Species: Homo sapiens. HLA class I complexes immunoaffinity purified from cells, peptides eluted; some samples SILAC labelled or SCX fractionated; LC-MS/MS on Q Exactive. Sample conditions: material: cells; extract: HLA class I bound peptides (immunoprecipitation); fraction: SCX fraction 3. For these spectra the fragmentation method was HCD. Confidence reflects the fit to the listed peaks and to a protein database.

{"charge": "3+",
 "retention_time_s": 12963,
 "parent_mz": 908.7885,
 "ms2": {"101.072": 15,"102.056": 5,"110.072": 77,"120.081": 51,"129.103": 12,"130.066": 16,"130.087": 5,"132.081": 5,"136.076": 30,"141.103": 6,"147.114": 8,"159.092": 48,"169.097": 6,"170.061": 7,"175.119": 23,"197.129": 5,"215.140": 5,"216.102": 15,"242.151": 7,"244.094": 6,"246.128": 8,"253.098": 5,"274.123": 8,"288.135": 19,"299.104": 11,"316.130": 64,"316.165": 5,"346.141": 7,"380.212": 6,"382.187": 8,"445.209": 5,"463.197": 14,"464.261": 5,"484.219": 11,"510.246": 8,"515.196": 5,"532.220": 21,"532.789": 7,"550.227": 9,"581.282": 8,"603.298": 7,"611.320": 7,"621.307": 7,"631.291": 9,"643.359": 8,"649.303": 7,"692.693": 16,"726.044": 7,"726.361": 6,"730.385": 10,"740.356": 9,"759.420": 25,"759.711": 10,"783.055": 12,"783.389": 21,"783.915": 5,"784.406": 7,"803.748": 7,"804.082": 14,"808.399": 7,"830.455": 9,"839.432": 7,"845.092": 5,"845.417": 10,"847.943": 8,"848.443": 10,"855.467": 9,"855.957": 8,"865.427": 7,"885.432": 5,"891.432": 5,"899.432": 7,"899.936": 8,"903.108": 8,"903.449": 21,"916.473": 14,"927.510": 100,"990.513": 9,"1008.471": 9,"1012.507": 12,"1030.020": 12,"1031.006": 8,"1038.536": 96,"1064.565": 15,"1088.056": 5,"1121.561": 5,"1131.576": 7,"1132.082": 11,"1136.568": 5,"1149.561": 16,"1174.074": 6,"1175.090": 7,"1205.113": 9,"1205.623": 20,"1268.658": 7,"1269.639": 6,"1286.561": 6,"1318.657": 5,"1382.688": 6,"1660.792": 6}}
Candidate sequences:
1) WEFSVPFHQALNGFHPAPLC[Carbamidomethyl]TIR - 99%
Monoisotopic mass: 2723.3431 Da; Explained intensity: 68%; Backbone bonds with an ion: 15 of 22; Measured neutral mass: 2723.344 Da; Residues whose order the peaks leave open: P6-F7, A10-L11, G13-F14, P18-I22
Peak assignments: 175.119 y1, 759.420 y6, 380.212 y6(2+), 830.455 y7, 927.510 y8, 464.261 y8(2+), 1064.565 y9, 532.789 y9(2+), 1268.658 y11, 1382.688 y12, 783.915 y14(2+), 847.943 y15(2+), 916.473 y16(2+), 1038.536 y18(2+), 1088.056 y19(2+), 1131.576 y20(2+), 1205.113 y21(2+), 803.748 y21(3+), 1269.639 y22(2+), 316.130 b2, 463.197 b3, 550.227 b4, 649.303 b5, 1660.792 b14, 899.432 b15(2+), 839.432 y15-NH3(2+), 1030.020 y18-NH3(2+), 532.220 b4-H2O, 631.291 b5-H2O, 288.135 a2, 621.307 a5, 903.108 precursor-NH3(3+), 141.103 internal PA-CO, 169.097 internal PA, 197.129 internal VP, 215.140 internal TI, 246.128 internal LC[Carbamidomethyl]-CO, 274.123 internal LC[Carbamidomethyl], 382.187 internal PFH, 510.246 internal PFHQ, 581.282 internal PFHQA, 101.072 imm(Q), 102.056 imm(E), 110.072 imm(H), 120.081 imm(F), 159.092 imm(W), 804.082 y21(3+)+i, 848.443 y15(2+)+i, 899.936 b15(2+)+i, 903.449 precursor-NH3(3+)+i, 1132.082 y20(2+)+i, 1205.623 y21(2+)+i